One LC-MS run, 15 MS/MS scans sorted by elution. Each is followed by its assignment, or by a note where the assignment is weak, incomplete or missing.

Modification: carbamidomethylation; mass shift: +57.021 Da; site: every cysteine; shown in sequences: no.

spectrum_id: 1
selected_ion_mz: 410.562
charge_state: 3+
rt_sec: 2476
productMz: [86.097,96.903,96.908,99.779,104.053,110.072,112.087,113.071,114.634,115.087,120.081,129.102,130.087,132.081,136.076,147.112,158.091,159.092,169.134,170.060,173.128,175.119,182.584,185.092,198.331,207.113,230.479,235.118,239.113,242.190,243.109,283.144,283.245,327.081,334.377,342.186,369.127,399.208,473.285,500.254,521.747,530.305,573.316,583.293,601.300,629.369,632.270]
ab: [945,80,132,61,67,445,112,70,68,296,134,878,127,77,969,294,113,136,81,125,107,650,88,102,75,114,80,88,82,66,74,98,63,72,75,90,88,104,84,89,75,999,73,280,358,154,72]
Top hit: no reliable match

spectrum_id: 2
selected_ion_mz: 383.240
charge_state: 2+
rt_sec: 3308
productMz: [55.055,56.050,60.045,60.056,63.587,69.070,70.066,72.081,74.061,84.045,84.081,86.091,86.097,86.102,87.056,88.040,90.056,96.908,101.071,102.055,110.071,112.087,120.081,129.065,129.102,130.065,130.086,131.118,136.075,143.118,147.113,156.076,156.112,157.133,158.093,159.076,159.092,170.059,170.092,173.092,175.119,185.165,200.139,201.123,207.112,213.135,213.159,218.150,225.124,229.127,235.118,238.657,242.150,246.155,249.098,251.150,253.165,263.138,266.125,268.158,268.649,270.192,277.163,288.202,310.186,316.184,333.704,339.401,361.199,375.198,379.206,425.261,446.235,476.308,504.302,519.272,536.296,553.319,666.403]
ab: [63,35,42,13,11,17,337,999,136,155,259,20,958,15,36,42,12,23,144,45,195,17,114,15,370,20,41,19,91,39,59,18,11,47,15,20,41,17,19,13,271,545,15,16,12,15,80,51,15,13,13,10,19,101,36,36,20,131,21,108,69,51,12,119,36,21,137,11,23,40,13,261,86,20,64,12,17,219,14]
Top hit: no reliable match

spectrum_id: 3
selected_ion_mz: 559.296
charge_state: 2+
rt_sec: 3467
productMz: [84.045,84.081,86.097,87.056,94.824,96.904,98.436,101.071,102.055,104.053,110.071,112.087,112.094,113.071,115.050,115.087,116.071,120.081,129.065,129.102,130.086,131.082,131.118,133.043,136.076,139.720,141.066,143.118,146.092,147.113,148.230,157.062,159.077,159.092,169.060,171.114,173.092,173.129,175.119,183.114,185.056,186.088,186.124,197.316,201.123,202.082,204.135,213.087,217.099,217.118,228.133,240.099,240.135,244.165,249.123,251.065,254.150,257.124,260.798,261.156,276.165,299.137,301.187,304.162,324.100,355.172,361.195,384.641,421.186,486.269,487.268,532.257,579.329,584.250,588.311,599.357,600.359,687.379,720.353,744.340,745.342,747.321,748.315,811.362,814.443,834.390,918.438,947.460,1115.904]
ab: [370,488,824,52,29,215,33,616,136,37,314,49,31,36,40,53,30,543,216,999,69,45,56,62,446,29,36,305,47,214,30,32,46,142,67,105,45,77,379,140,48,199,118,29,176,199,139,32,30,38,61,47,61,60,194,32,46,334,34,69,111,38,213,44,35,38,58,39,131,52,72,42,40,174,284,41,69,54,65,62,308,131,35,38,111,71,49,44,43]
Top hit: no confident match

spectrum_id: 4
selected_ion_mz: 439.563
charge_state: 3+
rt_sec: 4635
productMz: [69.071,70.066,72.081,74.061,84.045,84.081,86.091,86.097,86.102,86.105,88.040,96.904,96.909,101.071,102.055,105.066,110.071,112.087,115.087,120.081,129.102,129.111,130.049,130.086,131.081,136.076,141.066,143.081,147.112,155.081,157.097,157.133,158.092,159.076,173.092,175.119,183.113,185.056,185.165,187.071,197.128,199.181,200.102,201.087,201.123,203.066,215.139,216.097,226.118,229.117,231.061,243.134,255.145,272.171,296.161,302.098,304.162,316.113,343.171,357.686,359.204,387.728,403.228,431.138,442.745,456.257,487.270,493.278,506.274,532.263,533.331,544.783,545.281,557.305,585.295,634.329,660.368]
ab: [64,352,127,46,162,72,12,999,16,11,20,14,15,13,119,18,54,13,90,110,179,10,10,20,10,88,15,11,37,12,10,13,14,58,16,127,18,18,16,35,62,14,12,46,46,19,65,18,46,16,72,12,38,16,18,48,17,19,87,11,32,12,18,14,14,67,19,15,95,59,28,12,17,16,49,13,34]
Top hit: IDDAELKEVER, probability 80%
Fragment annotation:
- 175.119: y1
- 304.162: y2
- 403.228: y3
- 532.263: y4
- 660.368: y5
- 487.270: y8++
- 544.783: y9++
- 229.117: b2
- 158.092: y1-NH3
- 442.745: y7-H2O++
- 201.123: a2
- 302.098: internal-DDA
- 316.113: internal-DAE
- 431.138: internal-DDAE
- 72.081: imm. V
- 84.045: imm. E-H2O
- 84.081: imm. K-NH3
- 86.097: imm. L/I
- 88.040: imm. D
- 102.055: imm. E
- 112.087: imm. R-NH3
- 545.281: y9++ isotope

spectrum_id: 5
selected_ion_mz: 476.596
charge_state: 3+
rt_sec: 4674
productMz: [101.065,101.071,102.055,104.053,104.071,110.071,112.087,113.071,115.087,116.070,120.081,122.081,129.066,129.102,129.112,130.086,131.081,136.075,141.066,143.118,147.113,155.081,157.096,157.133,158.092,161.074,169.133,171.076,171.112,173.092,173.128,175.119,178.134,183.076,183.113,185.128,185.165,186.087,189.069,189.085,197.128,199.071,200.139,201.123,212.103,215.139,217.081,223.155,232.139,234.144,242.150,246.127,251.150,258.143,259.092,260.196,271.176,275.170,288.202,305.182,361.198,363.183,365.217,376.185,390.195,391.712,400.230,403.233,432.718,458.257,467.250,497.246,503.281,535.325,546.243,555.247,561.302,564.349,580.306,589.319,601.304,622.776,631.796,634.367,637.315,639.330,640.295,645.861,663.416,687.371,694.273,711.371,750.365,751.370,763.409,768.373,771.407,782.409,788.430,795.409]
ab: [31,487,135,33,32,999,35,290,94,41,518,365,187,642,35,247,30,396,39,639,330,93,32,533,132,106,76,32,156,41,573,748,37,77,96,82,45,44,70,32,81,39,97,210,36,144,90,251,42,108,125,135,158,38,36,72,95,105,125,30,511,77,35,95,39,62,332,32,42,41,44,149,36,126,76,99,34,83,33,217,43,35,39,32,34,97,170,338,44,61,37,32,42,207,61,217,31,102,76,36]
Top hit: HIQDRDVYLLR, probability 75%
Fragment annotation:
- 175.119: y1
- 288.202: y2
- 564.349: y4
- 663.416: y5
- 589.319: y9++
- 645.861: y10++
- 251.150: b2
- 432.718: b7++
- 158.092: y1-NH3
- 271.176: y2-NH3
- 361.198: b3-H2O
- 223.155: a2
- 101.071: imm. Q
- 110.071: imm. H
- 112.087: imm. R-NH3
- 129.112: imm. R
- 136.075: imm. Y

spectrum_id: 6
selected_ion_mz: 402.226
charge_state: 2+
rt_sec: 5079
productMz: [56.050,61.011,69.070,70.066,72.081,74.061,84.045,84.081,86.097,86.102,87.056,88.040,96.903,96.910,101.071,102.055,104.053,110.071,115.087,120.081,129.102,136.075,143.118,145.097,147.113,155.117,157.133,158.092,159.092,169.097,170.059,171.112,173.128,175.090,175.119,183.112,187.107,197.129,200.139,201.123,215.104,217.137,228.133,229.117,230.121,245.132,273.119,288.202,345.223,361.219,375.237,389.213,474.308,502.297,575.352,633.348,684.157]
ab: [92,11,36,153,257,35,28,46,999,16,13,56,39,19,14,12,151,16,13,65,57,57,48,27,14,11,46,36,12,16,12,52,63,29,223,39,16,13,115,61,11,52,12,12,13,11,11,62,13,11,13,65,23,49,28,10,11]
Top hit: IGMIVDR, probability 45%
Fragment annotation:
- 175.119: y1
- 389.213: y3
- 502.297: y4
- 171.112: b2
- 158.092: y1-NH3
- 273.119: y2-NH3
- 143.118: a2
- 187.107: internal-VD-CO
- 215.104: internal-VD
- 217.137: internal-MI-CO
- 245.132: internal-MI
- 72.081: imm. V
- 86.097: imm. L/I
- 88.040: imm. D
- 104.053: imm. M

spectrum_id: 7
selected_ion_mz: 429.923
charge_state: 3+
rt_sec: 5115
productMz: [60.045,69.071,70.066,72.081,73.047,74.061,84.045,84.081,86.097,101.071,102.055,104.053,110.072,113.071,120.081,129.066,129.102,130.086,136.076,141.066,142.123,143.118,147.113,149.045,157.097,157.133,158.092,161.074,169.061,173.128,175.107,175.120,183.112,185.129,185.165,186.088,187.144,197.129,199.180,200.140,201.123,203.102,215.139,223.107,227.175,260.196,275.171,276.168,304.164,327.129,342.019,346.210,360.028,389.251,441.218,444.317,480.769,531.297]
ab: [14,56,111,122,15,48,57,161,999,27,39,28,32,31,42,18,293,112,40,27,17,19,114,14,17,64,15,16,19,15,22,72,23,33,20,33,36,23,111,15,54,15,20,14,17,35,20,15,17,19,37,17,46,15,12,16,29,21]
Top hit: ILTTGDKDLALK, probability 50%
Fragment annotation:
- 147.113: y1
- 74.061: y1++
- 260.196: y2
- 444.317: y4
- 480.769: y9++
- 531.297: y10++
- 227.175: b2
- 129.102: y1-H2O
- 130.086: y1-NH3
- 199.180: a2
- 157.133: internal-LA-CO
- 175.107: internal-TT-CO
- 185.129: internal-LA
- 187.144: internal-LT-CO
- 197.129: internal-LT-H2O
- 203.102: internal-TT
- 215.139: internal-LT
- 84.081: imm. K-NH3
- 86.097: imm. L/I

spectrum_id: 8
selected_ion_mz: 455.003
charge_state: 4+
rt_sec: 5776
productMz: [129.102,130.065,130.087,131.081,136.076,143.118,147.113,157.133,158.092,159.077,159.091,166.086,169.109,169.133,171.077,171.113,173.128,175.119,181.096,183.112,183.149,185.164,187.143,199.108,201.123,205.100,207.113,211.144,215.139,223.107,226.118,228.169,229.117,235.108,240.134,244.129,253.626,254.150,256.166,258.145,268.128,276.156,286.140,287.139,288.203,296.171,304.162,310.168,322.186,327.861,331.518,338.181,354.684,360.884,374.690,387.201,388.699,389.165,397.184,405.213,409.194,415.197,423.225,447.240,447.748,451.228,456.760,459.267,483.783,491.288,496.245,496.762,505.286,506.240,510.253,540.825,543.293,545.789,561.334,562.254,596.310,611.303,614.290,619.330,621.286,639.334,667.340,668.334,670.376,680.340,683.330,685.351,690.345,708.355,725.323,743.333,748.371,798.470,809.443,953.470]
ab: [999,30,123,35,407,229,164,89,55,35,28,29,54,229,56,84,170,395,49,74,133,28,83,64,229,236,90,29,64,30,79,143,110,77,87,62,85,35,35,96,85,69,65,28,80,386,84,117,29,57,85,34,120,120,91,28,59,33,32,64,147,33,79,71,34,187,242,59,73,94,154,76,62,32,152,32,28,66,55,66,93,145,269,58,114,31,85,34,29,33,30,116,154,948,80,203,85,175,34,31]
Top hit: unknown
Part of the spectrum fits: VKVEVDKNPVPTSFEK [z=4] - y1 147.113, b2 228.169, y2 276.156, y3 423.225, y4 510.253, y5 611.303, b6 670.376, y6 708.355, b7 798.470

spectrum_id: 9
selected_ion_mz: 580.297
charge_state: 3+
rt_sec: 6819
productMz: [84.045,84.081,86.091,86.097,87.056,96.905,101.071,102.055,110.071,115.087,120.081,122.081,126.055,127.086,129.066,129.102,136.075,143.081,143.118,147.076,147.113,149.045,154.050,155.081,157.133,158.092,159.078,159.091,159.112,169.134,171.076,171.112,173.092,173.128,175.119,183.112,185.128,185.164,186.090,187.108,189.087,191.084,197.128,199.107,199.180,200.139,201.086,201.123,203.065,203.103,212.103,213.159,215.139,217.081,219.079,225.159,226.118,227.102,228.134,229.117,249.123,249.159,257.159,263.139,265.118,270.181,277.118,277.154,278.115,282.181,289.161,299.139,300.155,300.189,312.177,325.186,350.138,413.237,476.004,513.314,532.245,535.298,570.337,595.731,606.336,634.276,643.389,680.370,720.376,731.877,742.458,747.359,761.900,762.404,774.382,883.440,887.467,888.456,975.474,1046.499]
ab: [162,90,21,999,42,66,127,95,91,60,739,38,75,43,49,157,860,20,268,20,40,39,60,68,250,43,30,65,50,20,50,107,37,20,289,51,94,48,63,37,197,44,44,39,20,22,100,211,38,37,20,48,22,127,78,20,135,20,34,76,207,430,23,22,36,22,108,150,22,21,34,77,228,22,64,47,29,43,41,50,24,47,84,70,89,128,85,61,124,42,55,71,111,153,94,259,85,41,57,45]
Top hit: SEYYLRDEIGPLQR, probability 50%
Fragment annotation:
- 175.119: y1
- 513.314: y4
- 257.159: y4++
- 570.337: y5
- 680.370: y11++
- 761.900: y12++
- 217.081: b2
- 158.092: y1-NH3
- 277.154: y5-NH3++
- 189.087: a2
- 300.155: internal-EIG
- 84.045: imm. E-H2O
- 86.097: imm. L/I
- 101.071: imm. Q
- 102.055: imm. E
- 136.075: imm. Y
- 762.404: y12++ isotope

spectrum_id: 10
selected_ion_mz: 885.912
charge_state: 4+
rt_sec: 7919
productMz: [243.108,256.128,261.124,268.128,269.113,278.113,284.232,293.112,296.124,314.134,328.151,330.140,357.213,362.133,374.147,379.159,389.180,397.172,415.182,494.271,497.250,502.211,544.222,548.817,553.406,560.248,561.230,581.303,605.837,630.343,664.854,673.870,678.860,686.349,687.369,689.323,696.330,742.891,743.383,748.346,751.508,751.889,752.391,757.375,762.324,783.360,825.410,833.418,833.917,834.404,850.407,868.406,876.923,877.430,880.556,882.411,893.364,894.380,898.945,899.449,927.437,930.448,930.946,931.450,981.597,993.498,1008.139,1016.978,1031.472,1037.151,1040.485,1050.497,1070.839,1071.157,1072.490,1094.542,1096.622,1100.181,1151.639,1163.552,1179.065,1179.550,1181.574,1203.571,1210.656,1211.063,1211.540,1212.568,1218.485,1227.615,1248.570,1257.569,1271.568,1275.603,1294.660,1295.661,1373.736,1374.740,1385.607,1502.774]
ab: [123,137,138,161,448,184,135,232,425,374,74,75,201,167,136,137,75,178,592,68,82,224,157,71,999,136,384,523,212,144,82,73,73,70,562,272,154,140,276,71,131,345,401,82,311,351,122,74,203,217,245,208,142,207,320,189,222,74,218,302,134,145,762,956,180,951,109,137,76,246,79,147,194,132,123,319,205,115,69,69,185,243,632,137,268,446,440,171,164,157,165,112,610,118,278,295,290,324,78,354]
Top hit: [Acetyl]-TTSTSNQMVKPYQGDPQM[Oxidation]GHLSTPISDSAFTR, probability 90%
Fragment annotation:
- 494.271: y4
- 581.303: y5
- 696.330: y6
- 783.360: y7
- 993.498: y9
- 497.250: y9++
- 1094.542: y10
- 1181.574: y11
- 1294.660: y12
- 930.946: y17++
- 1016.978: y19++
- 1211.063: y22++
- 850.407: y23+++
- 762.324: b7
- 893.364: b8
- 898.945: y17-CH4SO++
- 1072.490: y20-NH3++
- 1179.065: y22-CH4SO++
- 314.134: b3-H2O
- 415.182: b4-H2O
- 502.211: b5-H2O
- 330.140: internal-SNQ
- 374.147: internal-NQM
- 389.180: internal-PYQ
- 561.230: internal-PYQGD
- 899.449: y17-CH4SO++ isotope
- 931.450: y17++ isotope
- 1295.661: y12 isotope

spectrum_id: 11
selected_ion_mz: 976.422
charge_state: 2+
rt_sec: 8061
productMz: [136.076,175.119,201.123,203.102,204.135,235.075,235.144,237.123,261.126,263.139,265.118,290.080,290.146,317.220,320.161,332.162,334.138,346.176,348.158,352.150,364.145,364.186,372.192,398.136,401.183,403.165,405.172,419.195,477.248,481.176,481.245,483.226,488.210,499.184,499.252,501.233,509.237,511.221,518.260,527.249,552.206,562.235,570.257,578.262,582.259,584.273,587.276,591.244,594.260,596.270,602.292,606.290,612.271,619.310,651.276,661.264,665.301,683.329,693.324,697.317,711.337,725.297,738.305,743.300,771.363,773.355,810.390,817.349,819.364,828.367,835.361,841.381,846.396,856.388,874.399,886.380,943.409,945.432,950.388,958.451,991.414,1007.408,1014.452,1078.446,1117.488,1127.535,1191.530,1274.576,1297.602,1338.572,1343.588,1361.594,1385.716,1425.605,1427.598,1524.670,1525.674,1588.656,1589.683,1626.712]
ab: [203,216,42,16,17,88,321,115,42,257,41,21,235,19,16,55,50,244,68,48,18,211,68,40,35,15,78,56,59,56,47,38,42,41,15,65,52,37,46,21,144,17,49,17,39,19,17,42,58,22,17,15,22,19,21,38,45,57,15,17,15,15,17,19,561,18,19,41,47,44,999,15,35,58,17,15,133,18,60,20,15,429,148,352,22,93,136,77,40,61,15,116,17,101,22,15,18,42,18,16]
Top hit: none found

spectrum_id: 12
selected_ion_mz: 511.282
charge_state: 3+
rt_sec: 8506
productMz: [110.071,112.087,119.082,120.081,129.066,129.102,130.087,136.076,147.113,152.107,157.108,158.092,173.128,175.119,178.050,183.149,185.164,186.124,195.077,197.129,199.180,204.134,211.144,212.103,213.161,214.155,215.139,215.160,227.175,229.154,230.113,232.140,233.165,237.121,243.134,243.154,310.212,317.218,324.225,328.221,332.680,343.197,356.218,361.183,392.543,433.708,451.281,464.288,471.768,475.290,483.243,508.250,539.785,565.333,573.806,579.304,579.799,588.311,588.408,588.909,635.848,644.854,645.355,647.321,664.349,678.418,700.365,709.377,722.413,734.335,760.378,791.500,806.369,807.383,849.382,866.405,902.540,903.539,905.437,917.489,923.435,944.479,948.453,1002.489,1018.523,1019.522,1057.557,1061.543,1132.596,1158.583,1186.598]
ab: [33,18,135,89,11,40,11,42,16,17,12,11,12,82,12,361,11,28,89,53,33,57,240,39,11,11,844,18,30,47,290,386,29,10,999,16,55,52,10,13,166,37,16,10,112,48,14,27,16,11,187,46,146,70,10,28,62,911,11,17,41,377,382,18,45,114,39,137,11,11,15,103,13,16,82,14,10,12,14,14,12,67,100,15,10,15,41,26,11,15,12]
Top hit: no confident match
Part of the spectrum fits: TQILTFLGK [z=2] - y1 147.113, y2 204.134, b2 230.113, y3 317.218, b3 343.197, y4 464.288, y5 565.333, y6 678.418, y7 791.500

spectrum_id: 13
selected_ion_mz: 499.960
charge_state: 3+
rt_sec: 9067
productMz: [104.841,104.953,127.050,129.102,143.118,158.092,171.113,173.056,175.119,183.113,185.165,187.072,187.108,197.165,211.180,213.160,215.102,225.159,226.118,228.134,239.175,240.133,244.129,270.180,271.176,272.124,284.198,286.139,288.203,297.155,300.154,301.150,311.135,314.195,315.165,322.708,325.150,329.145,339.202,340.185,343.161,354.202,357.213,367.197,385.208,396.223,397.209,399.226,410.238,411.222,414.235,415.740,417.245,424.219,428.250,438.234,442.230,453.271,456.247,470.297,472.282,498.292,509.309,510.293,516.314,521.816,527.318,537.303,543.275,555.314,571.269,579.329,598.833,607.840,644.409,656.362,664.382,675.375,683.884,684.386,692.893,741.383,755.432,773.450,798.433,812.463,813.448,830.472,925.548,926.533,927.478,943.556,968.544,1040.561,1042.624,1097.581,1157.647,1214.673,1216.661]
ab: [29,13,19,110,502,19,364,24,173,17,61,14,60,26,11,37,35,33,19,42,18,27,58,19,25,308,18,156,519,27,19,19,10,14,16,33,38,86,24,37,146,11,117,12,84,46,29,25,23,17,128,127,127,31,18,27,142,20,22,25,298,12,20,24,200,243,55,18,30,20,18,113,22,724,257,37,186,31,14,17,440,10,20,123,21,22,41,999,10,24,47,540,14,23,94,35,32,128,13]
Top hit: LNLSVEQKQAVLR, probability 80%
Fragment annotation:
- 175.119: y1
- 288.203: y2
- 579.329: y10++
- 692.893: y12++
- 228.134: b2
- 428.250: b4
- 527.318: b5
- 656.362: b6
- 1040.561: b9
- 158.092: y1-NH3
- 271.176: y2-NH3
- 683.884: y12-H2O++
- 684.386: y12-NH3++
- 410.238: b4-H2O
- 411.222: b4-NH3
- 509.309: b5-H2O
- 510.293: b5-NH3

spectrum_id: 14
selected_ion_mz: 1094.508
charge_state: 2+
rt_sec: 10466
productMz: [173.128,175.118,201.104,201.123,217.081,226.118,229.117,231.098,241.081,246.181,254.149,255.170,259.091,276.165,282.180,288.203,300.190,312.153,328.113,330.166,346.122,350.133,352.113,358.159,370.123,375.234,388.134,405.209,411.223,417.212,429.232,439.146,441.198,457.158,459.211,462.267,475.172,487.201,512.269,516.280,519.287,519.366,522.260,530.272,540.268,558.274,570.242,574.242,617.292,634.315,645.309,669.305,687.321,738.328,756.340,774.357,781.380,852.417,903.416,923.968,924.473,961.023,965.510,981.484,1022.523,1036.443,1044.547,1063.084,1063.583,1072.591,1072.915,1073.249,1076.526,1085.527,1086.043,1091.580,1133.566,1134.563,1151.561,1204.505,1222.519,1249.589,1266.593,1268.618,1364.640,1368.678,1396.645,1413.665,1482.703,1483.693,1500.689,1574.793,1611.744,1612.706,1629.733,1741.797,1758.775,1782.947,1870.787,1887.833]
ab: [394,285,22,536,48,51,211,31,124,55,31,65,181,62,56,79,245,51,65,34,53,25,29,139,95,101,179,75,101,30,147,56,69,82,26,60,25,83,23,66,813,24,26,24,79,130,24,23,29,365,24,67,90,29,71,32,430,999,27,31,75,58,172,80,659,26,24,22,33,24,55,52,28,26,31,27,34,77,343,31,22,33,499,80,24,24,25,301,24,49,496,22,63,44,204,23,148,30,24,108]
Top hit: no confident match

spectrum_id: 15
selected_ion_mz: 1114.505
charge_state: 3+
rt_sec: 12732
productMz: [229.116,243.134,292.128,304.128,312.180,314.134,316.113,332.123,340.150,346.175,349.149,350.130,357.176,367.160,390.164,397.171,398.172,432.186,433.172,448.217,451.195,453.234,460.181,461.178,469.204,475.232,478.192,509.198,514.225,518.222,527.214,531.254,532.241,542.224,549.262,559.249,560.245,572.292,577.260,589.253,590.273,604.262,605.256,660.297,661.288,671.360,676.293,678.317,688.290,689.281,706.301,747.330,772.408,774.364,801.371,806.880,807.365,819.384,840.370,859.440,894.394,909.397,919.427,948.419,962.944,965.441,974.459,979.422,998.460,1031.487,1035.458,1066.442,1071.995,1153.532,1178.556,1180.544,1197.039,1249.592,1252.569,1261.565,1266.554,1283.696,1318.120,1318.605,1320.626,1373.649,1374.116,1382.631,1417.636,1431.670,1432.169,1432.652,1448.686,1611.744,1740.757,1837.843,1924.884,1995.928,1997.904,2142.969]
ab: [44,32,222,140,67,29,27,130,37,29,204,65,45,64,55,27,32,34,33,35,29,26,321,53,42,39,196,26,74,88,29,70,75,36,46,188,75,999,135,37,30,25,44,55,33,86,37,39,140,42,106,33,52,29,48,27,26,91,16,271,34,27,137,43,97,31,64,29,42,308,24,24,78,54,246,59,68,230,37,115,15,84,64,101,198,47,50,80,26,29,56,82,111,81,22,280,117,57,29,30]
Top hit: no reliable match

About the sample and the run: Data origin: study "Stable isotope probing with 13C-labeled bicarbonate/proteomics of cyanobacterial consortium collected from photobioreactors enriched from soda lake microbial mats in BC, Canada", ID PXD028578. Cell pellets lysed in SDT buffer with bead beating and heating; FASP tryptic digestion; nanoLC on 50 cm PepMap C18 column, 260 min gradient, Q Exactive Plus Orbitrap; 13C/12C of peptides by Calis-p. Protein digestion was performed with trypsin. The fragments were produced by HCD.